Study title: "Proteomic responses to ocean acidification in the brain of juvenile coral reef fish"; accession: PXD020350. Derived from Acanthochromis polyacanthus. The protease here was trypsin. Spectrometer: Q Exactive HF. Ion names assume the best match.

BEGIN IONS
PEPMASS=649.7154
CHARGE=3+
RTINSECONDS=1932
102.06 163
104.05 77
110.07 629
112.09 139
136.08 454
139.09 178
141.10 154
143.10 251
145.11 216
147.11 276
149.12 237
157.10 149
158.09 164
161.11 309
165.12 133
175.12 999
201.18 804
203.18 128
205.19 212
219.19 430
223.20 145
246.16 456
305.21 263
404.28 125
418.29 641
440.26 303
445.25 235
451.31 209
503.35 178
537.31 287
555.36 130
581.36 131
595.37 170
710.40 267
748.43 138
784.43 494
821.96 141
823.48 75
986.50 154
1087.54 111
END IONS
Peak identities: 175.12 = y(1) +R, 445.25 = y(4) +GNV, 784.43 = y(7) +PIE, 418.29 = b(1) +(itraq8)-L, 581.36 = b(2) +Y, 710.40 = b(3) +E, 823.48 = b(4) +L, 158.09 = y(1)-NH3, 102.06 = imm. E, 112.09 = imm. R-NH3, 136.08 = imm. Y, 305.21 = intact tag
Rank 1: (itraq8)-LYELALRPIEGNVR
Est. probability: 99%
Calculated monoisotopic mass: 1946.1256 Da
Precursor mass error: -0.6 ppm
Share of listed intensity explained: 37%
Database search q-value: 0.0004
Protein match: Rho GTPase-activating protein 35 (A0A3Q1FDM2)
Position in protein: 628-641
Measured neutral mass: 1946.124 Da
Residues the ladder does not order: A5-R7, P8-E10, G11-V13